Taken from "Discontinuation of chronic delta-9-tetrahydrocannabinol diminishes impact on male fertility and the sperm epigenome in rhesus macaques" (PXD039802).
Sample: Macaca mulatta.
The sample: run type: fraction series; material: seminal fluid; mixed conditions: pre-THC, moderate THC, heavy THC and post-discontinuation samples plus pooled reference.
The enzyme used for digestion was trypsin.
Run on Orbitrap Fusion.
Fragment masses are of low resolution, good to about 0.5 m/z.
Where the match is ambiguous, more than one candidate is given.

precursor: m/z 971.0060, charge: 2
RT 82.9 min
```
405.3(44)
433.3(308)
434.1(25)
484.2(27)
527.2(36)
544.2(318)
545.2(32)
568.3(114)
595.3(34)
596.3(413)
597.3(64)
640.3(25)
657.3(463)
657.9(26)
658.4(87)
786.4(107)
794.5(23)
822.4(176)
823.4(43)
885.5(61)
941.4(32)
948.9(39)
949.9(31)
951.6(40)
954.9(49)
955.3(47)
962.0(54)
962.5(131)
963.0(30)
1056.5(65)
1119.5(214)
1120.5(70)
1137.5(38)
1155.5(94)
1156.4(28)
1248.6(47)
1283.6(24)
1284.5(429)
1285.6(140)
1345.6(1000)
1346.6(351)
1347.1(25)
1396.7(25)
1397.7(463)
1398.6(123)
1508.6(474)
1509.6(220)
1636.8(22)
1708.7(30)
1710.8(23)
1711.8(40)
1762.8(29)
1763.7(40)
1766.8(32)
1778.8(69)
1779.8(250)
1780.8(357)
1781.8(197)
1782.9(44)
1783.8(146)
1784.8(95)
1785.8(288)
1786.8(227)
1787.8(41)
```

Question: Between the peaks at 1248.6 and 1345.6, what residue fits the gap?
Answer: gap=97.0; residue=proline (P); residue mass=97.1

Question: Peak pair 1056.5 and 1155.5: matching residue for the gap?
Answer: Observed 99.0, residue mass 99.1, matched to valine (V).

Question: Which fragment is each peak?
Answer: [(405.3, "a1"), (433.3, "b1"), (434.1, "b1 isotope"), (527.2, "y5-NH3"), (544.2, "y5"), (545.2, "y5 isotope"), (568.3, "a2"), (596.3, "b2"), (597.3, "b2 isotope"), (640.3, "y6-NH3"), (657.3, "y6"), (786.4, "y7"), (794.5, "a4"), (822.4, "b4"), (823.4, "b4 isotope"), (885.5, "y8"), (941.4, "a5"), (951.6, "b5-H2O"), (962.0, "parent-H2O++"), (1056.5, "b6"), (1119.5, "y10"), (1120.5, "y10 isotope"), (1137.5, "b7-H2O"), (1155.5, "b7"), (1156.4, "b7 isotope"), (1248.6, "y11"), (1284.5, "b8"), (1285.6, "b8 isotope"), (1345.6, "y12"), (1346.6, "y12 isotope"), (1397.7, "b9"), (1398.6, "b9 isotope"), (1508.6, "y13"), (1509.6, "y13 isotope"), (1766.8, "b13")]

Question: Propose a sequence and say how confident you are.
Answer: (tmtpro)-QYPEFSVELPNTGR
Est. probability: 99%

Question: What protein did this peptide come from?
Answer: Protein-glutamine gamma-glutamyltransferase 4 (TGM4, A0A5F8AHV0), residues 585 to 598; it is shared, with other genes numbering 1.

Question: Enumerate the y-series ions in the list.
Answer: y5, y6, y7, y8, y10, y11, y12 and y13.

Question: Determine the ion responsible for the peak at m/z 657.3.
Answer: The annotation at m/z 657.3 is y6, which stands for the last 6 residues (LPNTGR), charge 1+.

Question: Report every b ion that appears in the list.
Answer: b1, b2, b4, b6, b7, b8, b9 and b13.